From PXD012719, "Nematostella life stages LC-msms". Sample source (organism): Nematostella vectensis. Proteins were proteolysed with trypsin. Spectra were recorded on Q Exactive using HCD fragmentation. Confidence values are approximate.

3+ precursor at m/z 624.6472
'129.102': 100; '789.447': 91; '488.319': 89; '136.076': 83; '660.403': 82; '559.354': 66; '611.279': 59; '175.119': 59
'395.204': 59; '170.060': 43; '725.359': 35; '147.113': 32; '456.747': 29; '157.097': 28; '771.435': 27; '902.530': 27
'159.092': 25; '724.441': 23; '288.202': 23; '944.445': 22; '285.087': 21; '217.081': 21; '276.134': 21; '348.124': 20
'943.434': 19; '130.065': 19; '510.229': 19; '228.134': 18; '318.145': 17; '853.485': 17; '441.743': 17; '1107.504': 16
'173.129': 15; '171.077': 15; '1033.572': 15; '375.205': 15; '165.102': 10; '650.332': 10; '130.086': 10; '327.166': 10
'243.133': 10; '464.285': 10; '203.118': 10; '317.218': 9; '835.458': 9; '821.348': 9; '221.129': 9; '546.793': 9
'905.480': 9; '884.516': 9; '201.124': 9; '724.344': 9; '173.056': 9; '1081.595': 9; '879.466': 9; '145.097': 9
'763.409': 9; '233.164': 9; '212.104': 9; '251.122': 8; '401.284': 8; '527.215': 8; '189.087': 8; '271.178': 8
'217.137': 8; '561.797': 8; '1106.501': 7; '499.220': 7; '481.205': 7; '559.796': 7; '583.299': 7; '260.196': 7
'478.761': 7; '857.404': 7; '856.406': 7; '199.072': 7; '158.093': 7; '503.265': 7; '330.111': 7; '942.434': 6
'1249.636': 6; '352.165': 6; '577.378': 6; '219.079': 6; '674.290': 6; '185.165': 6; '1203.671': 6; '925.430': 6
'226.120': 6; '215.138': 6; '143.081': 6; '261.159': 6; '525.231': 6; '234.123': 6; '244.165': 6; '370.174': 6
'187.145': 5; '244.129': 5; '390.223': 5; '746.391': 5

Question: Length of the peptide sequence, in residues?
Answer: Its length is 17 residues.

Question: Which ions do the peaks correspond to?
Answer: 175.119 is y1 +R | 288.202 is y2 +L | 401.284 is y3 +I | 488.319 is y4 +S | 559.354 is y5 +A | 660.403 is y6 +T | 789.447 is y7 +E | 902.530 is y8 +L | 1033.572 is y9 +M | 1249.636 is y11 +SE | 157.097 is b2 +GV | 244.129 is b3 +S | 158.093 is y1-NH3 | 271.178 is y2-NH3 | 771.435 is y7-H2O | 884.516 is y8-H2O | 226.120 is b3-H2O | 327.166 is b4-H2O | 821.348 is b8-H2O | 129.102 is a2 | 330.111 is MSE-H2O internal | 348.124 is MSE internal

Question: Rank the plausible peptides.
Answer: GVSTFMSEMLETASILR
Probability: 99%

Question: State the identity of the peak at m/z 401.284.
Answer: The peak at m/z 401.284 comes from y3, that is, the last 3 residues (ILR), charge 1+.

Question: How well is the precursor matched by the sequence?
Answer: By calculation the m/z is 624.6462, which means an error of +1.5 ppm.

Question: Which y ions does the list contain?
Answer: y1, y2, y3, y4, y5, y6, y7, y8, y9 and y11.

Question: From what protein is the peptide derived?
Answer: DNA mismatch repair protein MSH2 (NEMVEDRAFT_v1g188431, A7SD83), residues 579 to 595.